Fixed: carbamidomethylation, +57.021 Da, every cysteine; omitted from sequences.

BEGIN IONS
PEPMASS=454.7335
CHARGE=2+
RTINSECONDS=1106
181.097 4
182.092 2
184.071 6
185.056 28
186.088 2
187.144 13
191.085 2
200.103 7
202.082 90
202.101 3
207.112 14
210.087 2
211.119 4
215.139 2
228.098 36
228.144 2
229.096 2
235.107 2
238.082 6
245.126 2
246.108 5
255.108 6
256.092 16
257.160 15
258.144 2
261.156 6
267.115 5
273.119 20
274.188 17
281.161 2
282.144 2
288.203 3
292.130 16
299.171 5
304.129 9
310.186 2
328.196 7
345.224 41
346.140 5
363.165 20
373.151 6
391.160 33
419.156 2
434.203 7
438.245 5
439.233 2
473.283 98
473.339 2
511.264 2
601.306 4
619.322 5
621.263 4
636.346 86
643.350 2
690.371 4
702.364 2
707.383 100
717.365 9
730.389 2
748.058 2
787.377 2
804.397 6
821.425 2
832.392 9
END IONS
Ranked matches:
1. SNAYQAVR	99%
Calculated monoisotopic mass: 907.4512 Da; Explained intensity: 75%; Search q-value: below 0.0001; Protein: EF-hand domain-containing protein (LMXM_08_29_1170, E9ALV6); Organism: Leishmania mexicana; Neutral mass: 907.452 Da; Residues the ladder does not order: V7-R8
Peak assignments: b2-H2O (184.07) | b2-NH3 (185.06) | internal NA (186.09) | internal QA (200.10) | b2 (202.08) | internal AY-CO (207.11) | internal AY (235.11) | a3 (245.13) | b3-H2O (255.11) | b3-NH3 (256.09) | y2-NH3 (257.16) | b3 (273.12) | y2 (274.19) | internal YQ (292.13) | internal QAV (299.17) | y3-NH3 (328.20) | y3 (345.22) | internal AYQ (363.17) | b4-NH3 (419.16) | internal AYQA (434.20) | y4 (473.28) | y5-NH3 (619.32) | y5 (636.35) | y6 (707.38) | y7-NH3 (804.40) | y7 (821.43)

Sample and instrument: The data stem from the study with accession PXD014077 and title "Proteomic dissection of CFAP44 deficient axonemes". The sample analysed here came from Leishmania mexicana MHOM/GT/2001/U1103. Conditions of this sample: strain: MHOM/GT/2001/U1103 Cas9 T7; material: flagellar skeletons (axonemes) of promastigotes; genotype: parental (Cas9 T7); extract: detergent- and salt-insoluble flagellar skeleton fraction. The enzyme used for digestion was trypsin. Fragmentation: HCD; instrument: Q Exactive.